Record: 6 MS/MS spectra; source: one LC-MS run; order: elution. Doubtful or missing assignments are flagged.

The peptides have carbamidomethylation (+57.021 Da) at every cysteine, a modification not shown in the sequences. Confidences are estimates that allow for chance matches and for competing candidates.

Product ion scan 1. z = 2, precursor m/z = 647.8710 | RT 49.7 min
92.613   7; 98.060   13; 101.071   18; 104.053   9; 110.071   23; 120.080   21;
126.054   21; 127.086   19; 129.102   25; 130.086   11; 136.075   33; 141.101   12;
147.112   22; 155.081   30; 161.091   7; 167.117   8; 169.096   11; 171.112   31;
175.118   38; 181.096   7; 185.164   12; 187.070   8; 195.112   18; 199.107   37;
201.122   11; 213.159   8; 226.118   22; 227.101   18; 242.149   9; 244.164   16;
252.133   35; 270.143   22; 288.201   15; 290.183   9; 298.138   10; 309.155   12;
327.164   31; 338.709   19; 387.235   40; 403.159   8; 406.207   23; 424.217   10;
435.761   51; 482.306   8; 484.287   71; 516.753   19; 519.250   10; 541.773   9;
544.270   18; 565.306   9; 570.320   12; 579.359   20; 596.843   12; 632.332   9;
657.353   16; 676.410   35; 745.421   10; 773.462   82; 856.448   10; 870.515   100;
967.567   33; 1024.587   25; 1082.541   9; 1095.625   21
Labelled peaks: 175.118 = y1 +R; 288.201 = y2 +I; 482.306 = y4 +PP; 579.359 = y5 +P; 676.410 = y6 +P; 338.709 = y6(2+); 773.462 = y7 +P; 387.235 = y7(2+); 870.515 = y8 +P; 435.761 = y8(2+); 967.567 = y9 +P; 484.287 = y9(2+); 1024.587 = y10 +G; 1095.625 = y11 +A; 596.843 = y12(2+) +P; 199.107 = b2 +TP; 270.143 = b3 +A; 327.164 = b4 +G; 424.217 = b5 +P; 181.096 = b2-18; 252.133 = b3-18; 309.155 = b4-18; 406.207 = b5-18; 171.112 = a2; 242.149 = a3; 127.086 = int(GP-28); 141.101 = int(PA-28); 155.081 = int(GP); 167.117 = int(PP-28); 169.096 = int(PA); 195.112 = int(PP); 226.118 = int(PAG)
Peptide: TPAGPPPPPPPIR picked at isotope +1
Certainty: confident, 99%

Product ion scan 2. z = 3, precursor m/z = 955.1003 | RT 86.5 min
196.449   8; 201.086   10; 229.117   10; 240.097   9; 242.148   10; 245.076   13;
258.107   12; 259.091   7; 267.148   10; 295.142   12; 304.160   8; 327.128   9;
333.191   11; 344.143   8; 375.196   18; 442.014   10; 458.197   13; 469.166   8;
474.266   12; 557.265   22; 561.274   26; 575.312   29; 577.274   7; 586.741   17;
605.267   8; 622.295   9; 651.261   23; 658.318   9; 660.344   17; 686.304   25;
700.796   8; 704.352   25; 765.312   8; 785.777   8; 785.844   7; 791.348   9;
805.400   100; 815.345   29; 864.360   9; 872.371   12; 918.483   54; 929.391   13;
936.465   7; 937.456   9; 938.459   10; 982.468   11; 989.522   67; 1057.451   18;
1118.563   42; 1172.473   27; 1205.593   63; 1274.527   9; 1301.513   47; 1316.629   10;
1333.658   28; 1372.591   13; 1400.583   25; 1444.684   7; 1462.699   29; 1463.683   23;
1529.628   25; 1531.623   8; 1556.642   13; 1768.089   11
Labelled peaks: 304.160 = y2 +ER; 375.196 = y3 +A; 474.266 = y4 +V; 575.312 = y5 +T; 704.352 = y6 +E; 805.400 = y7 +T; 918.483 = y8 +I; 989.522 = y9 +A; 1118.563 = y10 +E; 1205.593 = y11 +S; 1333.658 = y12 +Q; 1462.699 = y13 +E; 1316.629 = y12-17; 658.318 = y12-18(2+); 1444.684 = y13-18; 201.086 = int(AE); 229.117 = int(EV); 240.097 = int(EQ-18); 245.076 = int(ED); 258.107 = int(EQ); 259.091 = int(EE); 344.143 = int(DEV)
Peptide: KGGEDAEEGGQDEVEQSEAITETVAER
Certainty: fairly confident, 90%

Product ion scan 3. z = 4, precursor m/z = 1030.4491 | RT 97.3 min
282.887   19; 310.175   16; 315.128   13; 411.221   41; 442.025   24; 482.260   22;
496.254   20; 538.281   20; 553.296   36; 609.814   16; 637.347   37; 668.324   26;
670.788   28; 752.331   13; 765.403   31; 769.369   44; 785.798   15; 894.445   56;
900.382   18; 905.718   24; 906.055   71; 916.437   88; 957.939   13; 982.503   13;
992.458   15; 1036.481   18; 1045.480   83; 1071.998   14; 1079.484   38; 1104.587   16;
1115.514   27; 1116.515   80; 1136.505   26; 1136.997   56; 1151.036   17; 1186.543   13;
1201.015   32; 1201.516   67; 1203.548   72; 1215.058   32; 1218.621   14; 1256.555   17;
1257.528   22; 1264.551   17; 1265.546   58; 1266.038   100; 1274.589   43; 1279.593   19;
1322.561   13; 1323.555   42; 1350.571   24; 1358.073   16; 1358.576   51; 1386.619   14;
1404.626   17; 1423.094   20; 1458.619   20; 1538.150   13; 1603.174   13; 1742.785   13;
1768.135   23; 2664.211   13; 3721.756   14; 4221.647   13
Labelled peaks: 310.175 = y2 +YK; 411.221 = y3 +T; 482.260 = y4 +A; 553.296 = y5 +A; 668.324 = y6 +D; 769.369 = y7 +T; 916.437 = y8 +F; 1045.480 = y9 +E; 1116.515 = y10 +A; 1203.548 = y11 +S; 1274.589 = y12 +A; 538.281 = b5; 637.347 = b6 +V; 765.403 = b7 +Q; 894.445 = b8 +E; 496.254 = b9(2+) +P; 1104.587 = b10 +L; 1218.621 = b11 +N; 609.814 = b11(2+); 957.939 = b17(2+); 1079.484 = b19(2+) +EN; 1136.997 = b20(2+) +D; 1201.516 = b21(2+) +E; 1266.038 = b22(2+) +E; 1358.576 = b24(2+) +NA; 906.055 = b24(3+); 1423.094 = b25(2+) +E; 1458.619 = b26(2+) +A; 1386.619 = y13-17; 1257.528 = b22-17(2+); 315.128 = int(NAE)
Peptide: VMVAHVQEPLNAEN(deam)EHDENDEENAEASAEFTDAATYK
Certainty: leaning, 80%
Other contenders: VMVAHVQEPLNAENEHDEN(deam)DEENAEASAEFTDAATYK [doubtful, 10%]; something unlisted [doubtful, 10%]
The fragments leave the site open.

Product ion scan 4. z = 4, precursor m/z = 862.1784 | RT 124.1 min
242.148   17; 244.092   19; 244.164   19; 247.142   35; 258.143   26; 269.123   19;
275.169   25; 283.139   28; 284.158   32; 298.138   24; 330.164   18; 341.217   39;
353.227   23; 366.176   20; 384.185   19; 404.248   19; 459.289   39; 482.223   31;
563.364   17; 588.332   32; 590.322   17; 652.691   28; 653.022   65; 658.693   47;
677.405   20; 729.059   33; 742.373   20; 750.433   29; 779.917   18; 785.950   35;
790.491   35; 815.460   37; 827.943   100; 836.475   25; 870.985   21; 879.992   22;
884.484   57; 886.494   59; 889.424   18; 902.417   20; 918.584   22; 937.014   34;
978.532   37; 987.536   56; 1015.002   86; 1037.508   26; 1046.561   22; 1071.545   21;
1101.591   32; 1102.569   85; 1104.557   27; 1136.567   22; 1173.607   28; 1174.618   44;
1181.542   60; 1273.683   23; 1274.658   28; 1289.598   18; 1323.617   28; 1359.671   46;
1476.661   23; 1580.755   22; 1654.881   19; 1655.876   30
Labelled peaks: 404.248 = y4; 1046.561 = y10; 1174.618 = y11 +Q; 1273.683 = y12 +V; 1654.881 = y16; 827.943 = y16(2+); 884.484 = y17(2+) +L; 1323.617 = b27-18(2+); 1655.876 = y16+i
Peptide: SLMGCGTSQGDTPANTVLPNGLVQGHAYTITGVK picked at isotope +1
Certainty: tentative, 55%
Other contenders: something unlisted [tentative, 45%]

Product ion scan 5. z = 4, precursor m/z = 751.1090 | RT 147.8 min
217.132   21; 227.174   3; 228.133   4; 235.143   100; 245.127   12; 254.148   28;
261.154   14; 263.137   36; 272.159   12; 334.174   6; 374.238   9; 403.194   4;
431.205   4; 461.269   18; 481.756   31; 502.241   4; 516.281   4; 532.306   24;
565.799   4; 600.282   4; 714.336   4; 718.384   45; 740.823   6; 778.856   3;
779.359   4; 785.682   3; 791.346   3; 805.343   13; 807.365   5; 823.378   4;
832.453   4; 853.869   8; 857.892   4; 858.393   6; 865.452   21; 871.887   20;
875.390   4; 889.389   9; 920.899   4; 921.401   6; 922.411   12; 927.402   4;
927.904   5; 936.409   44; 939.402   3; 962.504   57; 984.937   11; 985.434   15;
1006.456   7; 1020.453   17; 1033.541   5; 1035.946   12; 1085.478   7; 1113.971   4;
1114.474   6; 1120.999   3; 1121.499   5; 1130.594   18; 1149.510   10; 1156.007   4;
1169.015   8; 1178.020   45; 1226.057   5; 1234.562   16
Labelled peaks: 261.154 = y3 +GGK; 374.238 = y4 +L; 461.269 = y5 +S; 532.306 = y6 +A; 718.384 = y7 +W; 865.452 = y8 +F; 962.504 = y9 +P; 481.756 = y9(2+); 1033.541 = y10 +A; 1130.594 = y11 +P; 565.799 = y11(2+); 920.899 = y17(2+); 1035.946 = y19(2+) +TE; 1085.478 = y20(2+) +V; 1120.999 = y21(2+) +A; 1149.510 = y22(2+) +G; 1178.020 = y23(2+) +G; 1234.562 = y24(2+) +L; 263.137 = b2 +YV; 334.174 = b3 +A; 832.453 = b9; 779.359 = y15-17(2+); 1169.015 = y23-18(2+); 1226.057 = y24-17(2+); 245.127 = b2-18; 403.194 = b4-18; 516.281 = b5-18; 235.143 = a2; 227.174 = int(LL); 228.133 = int(LGG); 254.148 = int(ASL-18); 272.159 = int(ASL); 431.205 = int(PFW); 502.241 = int(APFW); 921.401 = y17(2+)+i; 1121.499 = y21(2+)+i
Peptide: YVASLLGGAVTEVEEGEEPAPFWASLGGK and a calcium ion in place of two protons (+37.947 Da), position not fixed by the fragments
Certainty: fairly confident, 90%

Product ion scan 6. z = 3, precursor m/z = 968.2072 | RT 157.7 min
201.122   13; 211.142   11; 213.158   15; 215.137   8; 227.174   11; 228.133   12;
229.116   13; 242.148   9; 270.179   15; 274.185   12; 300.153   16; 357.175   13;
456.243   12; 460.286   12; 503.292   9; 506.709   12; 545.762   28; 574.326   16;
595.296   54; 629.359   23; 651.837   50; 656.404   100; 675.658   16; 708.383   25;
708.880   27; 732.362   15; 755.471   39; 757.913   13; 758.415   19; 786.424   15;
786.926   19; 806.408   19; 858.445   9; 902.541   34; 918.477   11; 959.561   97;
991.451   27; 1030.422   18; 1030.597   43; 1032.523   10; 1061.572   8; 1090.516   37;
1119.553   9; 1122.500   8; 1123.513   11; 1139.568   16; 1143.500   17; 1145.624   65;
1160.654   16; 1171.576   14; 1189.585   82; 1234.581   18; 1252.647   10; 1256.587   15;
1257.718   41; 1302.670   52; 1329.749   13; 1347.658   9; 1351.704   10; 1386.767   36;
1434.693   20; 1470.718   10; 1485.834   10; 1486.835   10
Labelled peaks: 274.185 = y2 +VR; 460.286 = y4 +SV; 656.404 = y6 +PV; 755.471 = y7 +V; 902.541 = y8 +F; 959.561 = y9 +G; 1030.597 = y10 +A; 1145.624 = y11 +D; 1329.749 = y13 +AL; 1386.767 = y14 +G; 1485.834 = y15 +V; 211.142 = b2 +LP; 991.451 = b9; 1090.516 = b10 +V; 1189.585 = b11 +V; 1302.670 = b12 +I; 1171.576 = b11-18; 201.122 = int(LD-28); 213.158 = int(VI); 227.174 = int(II); 228.133 = int(VGA); 229.116 = int(LD); 242.148 = int(GAL); 270.179 = int(IVG); 300.153 = int(ALD); 357.175 = int(GALD); 1486.835 = y15+i
Peptide: LPTQTGMFDVVIIVGALDAGFVPVSVVR picked at isotope +2
Certainty: confident, 98%

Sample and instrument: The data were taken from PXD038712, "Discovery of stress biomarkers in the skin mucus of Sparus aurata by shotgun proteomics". Sample origin: Sparus aurata. Sample conditions: material: skin mucus; treatment: hypoxia. Proteolysis was carried out with trypsin. Instrument of acquisition: Q Exactive.